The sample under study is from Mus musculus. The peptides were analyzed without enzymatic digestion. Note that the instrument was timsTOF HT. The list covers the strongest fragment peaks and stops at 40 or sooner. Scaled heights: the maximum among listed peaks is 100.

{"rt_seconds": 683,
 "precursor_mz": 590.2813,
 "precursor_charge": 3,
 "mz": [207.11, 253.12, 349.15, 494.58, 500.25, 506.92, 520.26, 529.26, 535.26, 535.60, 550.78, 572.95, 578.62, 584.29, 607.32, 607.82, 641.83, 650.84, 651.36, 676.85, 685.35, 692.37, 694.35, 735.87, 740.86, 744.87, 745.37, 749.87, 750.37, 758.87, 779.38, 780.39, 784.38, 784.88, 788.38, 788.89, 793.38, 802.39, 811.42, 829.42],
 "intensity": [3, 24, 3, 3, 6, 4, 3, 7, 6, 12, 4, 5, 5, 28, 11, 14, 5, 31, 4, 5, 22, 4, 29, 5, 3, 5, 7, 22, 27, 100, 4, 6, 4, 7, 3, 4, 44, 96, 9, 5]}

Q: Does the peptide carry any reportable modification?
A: No, there is none to report.

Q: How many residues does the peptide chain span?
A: A total of 16 residues.

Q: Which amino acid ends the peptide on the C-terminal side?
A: Phenylalanine, i.e. F.

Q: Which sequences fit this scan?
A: SNFKSKHPSSISSESF (confidence 0.90)

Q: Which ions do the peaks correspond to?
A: y2 = 253.12, b3 = 349.15, b6 = 692.37, b10++ = 550.78, b11++ = 607.32, b12++ = 650.84, b13++ = 694.35, b14++ = 758.87, b15++ = 802.39, b7-H2O = 811.42, b12-H2O++ = 641.83, b13-H2O++ = 685.35, b14-H2O++ = 749.87, b14-NH3++ = 750.37, b15-H2O++ = 793.38, p-H2O+++ = 584.29, b11++ M+1 = 607.82